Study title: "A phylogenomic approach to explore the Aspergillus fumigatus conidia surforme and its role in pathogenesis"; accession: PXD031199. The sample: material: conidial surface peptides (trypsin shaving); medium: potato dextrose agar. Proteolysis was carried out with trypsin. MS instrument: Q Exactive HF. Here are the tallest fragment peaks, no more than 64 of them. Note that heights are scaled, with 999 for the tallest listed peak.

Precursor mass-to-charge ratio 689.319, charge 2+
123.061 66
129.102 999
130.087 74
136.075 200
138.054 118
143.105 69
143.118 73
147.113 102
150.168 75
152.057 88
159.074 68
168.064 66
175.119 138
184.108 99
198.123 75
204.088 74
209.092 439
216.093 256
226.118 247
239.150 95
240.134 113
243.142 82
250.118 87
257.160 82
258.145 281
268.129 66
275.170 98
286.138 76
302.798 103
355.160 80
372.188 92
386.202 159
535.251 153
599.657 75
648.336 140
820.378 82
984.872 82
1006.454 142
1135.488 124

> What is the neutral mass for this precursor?
1376.623 Da, where the mass equals 2 times (m/z − 1.00728).

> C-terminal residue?
Lysine [K].

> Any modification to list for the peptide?
No reportable modification.

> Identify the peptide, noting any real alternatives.
NKEDAGDLMEQK 0.99

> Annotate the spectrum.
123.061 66 ?
129.102 999 y(1)-H2O
130.087 74 y(1)-NH3
136.075 200 ?
138.054 118 ?
143.105 69 ?
143.118 73 ?
147.113 102 y(1)
150.168 75 ?
152.057 88 ?
159.074 68 ?
168.064 66 ?
175.119 138 ?
184.108 99 ?
198.123 75 ?
204.088 74 ?
209.092 439 ?
216.093 256 ?
226.118 247 b(2)-NH3
239.150 95 ?
240.134 113 ?
243.142 82 b(2)
250.118 87 ?
257.160 82 y(2)-H2O
258.145 281 y(2)-NH3
268.129 66 ?
275.170 98 y(2)
286.138 76 internal GDL
302.798 103 ?
355.160 80 b(3)-NH3
372.188 92 b(3)
386.202 159 y(3)-H2O
535.251 153 y(4)
599.657 75 ?
648.336 140 y(5)
820.378 82 y(7)
984.872 82 ?
1006.454 142 y(9)
1135.488 124 y(10)

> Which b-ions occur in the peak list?
b2 and b3.

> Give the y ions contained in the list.
y1, y2, y4, y5, y7, y9 and y10.

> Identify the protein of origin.
Serine--tRNA ligase, cytoplasmic (CNMCM8927_002094, A0AAN5YUL9, Aspergillus lentulus), residues 69 to 80; number of other genes with the same peptide: 1.